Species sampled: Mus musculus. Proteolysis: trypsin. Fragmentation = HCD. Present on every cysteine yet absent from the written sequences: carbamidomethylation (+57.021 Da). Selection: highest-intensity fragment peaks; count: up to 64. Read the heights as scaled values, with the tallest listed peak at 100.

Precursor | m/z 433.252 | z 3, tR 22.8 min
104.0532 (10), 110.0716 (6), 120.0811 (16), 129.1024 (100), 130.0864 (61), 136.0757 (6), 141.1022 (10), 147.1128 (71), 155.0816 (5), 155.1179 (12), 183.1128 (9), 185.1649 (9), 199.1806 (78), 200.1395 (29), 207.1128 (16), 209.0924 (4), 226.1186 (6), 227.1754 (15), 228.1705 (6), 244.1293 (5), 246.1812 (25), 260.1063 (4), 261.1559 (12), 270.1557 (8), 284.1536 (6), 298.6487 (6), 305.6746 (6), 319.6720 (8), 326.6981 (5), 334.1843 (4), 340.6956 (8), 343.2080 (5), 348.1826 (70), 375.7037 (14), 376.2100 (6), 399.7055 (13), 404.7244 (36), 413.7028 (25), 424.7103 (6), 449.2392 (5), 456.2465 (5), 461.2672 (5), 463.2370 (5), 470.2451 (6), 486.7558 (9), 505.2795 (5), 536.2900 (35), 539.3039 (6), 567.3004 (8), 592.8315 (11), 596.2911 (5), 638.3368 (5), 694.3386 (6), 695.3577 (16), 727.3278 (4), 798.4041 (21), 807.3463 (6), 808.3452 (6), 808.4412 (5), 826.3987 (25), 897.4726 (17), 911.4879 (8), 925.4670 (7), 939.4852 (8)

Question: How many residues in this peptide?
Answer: The peptide has 12 residues.

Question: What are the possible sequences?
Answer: IIVSRSHAGMVK
Certainty: very strong

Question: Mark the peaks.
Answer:
- M immonium, 104.0532
- H immonium, 110.0716
- y_1-H2O, 129.1024
- y_1-NH3, 130.0864
- y_1, 147.1128
- a_2, 199.1806
- b_2, 227.1754
- y_2-H2O, 228.1705
- y_2, 246.1812
- AGM internal, 260.1063
- VSR internal, 343.2080
- b_9²⁺, 461.2672
- y_9²⁺, 486.7558
- y_5, 505.2795
- y_10²⁺, 536.2900
- y_11²⁺, 592.8315

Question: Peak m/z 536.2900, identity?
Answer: m/z 536.2900 represents y_10²⁺, namely the last 10 residues (VSRSHAGMVK), charge 2+.

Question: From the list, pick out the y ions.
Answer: y1, y2, y5, y9, y10 and y11.

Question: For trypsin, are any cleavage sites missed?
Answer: Missed after R5; count 1.